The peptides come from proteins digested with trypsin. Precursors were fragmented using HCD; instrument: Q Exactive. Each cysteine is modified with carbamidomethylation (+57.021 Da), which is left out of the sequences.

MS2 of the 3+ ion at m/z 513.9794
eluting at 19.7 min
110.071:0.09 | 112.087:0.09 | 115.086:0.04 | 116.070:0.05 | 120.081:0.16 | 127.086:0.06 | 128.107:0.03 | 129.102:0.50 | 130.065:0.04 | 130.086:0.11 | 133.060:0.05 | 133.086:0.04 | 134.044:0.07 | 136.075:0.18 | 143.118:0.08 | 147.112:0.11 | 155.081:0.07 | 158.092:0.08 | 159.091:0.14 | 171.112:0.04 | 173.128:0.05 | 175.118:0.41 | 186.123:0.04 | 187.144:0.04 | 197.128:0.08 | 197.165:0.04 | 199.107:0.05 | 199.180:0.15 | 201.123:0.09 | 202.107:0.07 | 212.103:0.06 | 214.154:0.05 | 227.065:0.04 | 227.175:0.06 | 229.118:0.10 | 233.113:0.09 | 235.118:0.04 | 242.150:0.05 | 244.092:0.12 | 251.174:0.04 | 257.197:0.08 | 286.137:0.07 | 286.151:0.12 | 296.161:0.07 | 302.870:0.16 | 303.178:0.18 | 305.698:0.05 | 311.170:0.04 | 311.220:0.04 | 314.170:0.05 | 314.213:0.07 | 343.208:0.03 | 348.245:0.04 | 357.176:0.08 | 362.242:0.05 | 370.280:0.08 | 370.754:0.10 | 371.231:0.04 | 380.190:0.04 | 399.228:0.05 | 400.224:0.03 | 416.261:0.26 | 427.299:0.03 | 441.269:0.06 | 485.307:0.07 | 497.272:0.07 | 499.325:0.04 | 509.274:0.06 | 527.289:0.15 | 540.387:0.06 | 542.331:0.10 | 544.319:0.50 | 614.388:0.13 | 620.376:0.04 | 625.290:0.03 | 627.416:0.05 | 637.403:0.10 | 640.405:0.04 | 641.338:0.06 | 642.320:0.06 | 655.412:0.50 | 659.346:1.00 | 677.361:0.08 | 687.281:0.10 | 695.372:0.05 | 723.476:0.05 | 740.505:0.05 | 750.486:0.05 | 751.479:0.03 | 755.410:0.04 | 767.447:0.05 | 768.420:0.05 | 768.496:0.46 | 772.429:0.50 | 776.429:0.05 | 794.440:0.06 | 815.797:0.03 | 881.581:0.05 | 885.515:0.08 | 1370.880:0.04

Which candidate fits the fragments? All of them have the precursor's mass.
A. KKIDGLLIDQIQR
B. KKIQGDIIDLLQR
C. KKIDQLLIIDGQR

Select A (KKIDGLLIDQIQR). The counts of b and y ions that match are 15 for A, 6 for B and 6 for C.

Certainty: 99%
Explained peaks: y5 at 659.346 | y6 at 772.429 | y4 at 544.319 | b6 at 655.412 | b2 2+ at 129.102 | b7 at 768.496 | y1 at 175.118 | y3 at 416.261 | y2 at 303.178 | y4-NH3 at 527.289 | internal LL-CO at 199.180 | y2-NH3 at 286.151 | internal DQ at 244.092 | b6-H2O at 637.403 | b5 at 542.331 | internal ID at 229.118 | internal ID-CO at 201.123 | immonium R-NH3 at 112.087 | y1-NH3 at 158.092 | internal GL-CO at 143.118 | internal IDQ at 357.176 | b2 at 257.197 | b3 at 370.280 | y7 at 885.515 | internal IDG at 286.137 | b4 at 485.307 | internal LL at 227.175 | y5-NH3 at 642.320 | y5-H2O at 641.338 | internal QI-CO at 214.154 | a6 at 627.416 | b7-H2O at 750.486 | a7 at 740.505 | internal QI at 242.150 | b8 at 881.581 | y6-NH3 at 755.410 | internal GL at 171.112